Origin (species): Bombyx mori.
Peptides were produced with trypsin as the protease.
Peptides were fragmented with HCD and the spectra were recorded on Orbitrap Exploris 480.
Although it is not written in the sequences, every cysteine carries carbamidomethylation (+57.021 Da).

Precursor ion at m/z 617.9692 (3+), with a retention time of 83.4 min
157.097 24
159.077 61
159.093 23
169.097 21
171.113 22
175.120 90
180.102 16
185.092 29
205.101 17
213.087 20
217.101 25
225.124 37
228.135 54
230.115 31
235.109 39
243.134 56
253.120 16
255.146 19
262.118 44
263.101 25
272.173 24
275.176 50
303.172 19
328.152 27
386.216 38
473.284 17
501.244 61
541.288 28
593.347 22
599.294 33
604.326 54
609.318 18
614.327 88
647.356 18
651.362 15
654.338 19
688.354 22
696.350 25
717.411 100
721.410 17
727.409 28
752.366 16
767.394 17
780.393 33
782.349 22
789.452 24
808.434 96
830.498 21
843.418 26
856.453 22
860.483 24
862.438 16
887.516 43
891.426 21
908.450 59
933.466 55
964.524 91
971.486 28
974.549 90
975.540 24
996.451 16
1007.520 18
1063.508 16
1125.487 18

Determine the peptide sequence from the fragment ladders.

In neutral form, the 3+ precursor at m/z 617.9692 has a mass of 1850.886 Da.

Here is the y series, read from the C-terminus and starting from water plus a proton (19.018):
y1 175.120: +156.102 = R
y2 272.173: +97.053 = P
y3 386.216: +114.043 = N
y4 501.244: +115.028 = D
y5 614.327: +113.083 = L/I
y6 727.409: +113.082 = L/I
y7 856.453: +129.044 = E
y8 971.486: +115.033 = D
From the last y ion to the whole peptide (MH+): 880.41 = residues not identified by this step

Beginning at a proton (1.007), read the b ions from the N-terminus:
b 782.349: +781.342 = residues not identified by this step
b 996.451: +214.102 = a gap that fits D + V (order open)
b 1125.487: +129.036 = E

Between the cleavages of b 782.349 and y 971.486, by the precursor mass: 99.07 = V

What the steps support is [gap 781.342]VDELLDNPR; they leave the rest open. Mass does not tell L from I, so L stands for either.

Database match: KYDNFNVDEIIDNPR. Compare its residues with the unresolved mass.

781.342 Da is KYDNFN, whose residues add up to 781.340.
Whole peptide: calculated 1850.880 Da, measured 1850.886.

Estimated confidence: firm
Fragment ions: 175.120: y(1), 255.146: y(2)-NH3, 272.173: y(2), 386.216: y(3), 501.244: y(4), 614.327: y(5), 727.409: y(6), 782.349: b(6), 856.453: y(7), 971.486: y(8), 996.451: b(8), 1125.487: b(9)
Apparently also in the isolation window: FNSGIIMQAVR, charge 2, m/z 618.33; its peaks: 262.118: b(2), 473.284: y(4), 604.326: y(5), 717.411: y(6), 830.498: y(7), 887.516: y(8), 974.549: y(9)